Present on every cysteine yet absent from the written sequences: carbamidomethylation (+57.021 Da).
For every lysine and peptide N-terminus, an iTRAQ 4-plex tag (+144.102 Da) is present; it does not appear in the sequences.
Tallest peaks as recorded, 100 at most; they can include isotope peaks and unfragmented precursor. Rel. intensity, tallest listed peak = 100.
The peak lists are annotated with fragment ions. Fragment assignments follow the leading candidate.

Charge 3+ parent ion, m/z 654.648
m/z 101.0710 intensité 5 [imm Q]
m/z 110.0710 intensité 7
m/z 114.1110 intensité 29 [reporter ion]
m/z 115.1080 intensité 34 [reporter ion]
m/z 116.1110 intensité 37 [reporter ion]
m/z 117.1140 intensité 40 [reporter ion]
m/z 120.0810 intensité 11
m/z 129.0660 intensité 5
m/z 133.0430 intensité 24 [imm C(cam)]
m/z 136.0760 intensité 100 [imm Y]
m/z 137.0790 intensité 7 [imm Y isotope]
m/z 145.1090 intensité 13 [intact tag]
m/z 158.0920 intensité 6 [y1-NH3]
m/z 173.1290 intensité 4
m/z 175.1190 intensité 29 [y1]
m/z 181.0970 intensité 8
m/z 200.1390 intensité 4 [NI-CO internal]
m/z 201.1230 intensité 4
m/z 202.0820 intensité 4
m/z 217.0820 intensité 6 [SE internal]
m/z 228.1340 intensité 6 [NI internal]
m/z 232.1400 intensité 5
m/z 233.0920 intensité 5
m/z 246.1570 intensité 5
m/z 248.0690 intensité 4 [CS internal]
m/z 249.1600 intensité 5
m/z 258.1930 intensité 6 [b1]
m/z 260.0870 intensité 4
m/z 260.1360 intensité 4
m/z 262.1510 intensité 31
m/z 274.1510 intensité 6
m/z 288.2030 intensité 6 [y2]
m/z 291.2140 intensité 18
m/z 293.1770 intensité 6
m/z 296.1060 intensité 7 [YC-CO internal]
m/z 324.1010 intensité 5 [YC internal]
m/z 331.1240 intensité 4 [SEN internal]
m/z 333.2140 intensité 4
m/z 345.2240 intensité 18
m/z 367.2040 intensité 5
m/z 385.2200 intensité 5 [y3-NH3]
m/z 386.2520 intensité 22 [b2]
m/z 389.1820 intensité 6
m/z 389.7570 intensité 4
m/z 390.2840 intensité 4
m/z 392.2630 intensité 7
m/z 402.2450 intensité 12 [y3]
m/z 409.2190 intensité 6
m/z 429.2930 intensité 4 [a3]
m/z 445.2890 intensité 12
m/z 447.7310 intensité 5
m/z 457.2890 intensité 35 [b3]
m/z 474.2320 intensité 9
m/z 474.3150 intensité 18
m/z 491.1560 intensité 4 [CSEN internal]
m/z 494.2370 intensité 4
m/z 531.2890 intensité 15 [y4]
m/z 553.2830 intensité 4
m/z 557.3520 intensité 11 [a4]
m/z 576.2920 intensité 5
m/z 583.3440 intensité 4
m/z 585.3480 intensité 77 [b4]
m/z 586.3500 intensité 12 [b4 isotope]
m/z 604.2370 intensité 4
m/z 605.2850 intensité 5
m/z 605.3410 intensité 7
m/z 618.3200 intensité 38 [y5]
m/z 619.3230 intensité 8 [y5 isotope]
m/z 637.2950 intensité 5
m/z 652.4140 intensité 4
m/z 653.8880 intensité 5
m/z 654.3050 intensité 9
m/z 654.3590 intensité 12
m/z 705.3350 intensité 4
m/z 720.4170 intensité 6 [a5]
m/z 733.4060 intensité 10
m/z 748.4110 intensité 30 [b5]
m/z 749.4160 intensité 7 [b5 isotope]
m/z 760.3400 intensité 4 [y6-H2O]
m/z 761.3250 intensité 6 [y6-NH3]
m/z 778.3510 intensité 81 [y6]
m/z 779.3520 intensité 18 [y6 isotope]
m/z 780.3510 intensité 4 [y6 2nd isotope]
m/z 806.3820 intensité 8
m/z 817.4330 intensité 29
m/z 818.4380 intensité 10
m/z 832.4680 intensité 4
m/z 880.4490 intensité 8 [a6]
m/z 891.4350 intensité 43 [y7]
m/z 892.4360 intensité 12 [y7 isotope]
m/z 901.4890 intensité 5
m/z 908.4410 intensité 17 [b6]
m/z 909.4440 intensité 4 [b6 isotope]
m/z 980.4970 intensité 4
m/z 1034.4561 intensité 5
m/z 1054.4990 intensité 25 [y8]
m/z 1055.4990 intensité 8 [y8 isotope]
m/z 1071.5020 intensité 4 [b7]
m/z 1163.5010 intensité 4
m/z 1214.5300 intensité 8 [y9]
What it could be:
- LQAQYCYLCSENIR: confident
Intensity explained: 70%; Backbone bonds with an ion: 13 of 13; Protein: Leucine-rich repeat-containing protein 34 (Lrrc34, Q9DAM1); Position in protein: 4-17; Species: Mus musculus; Precursor neutral mass: 1960.922 Da

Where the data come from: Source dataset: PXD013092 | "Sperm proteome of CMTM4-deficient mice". Taxon: Mus musculus. Recorded for this sample: material: sperm; itraq mix: Cmtm4 knockout and wild type. Proteins were subjected to digestion with trypsin. Analysis was carried out on Q Exactive.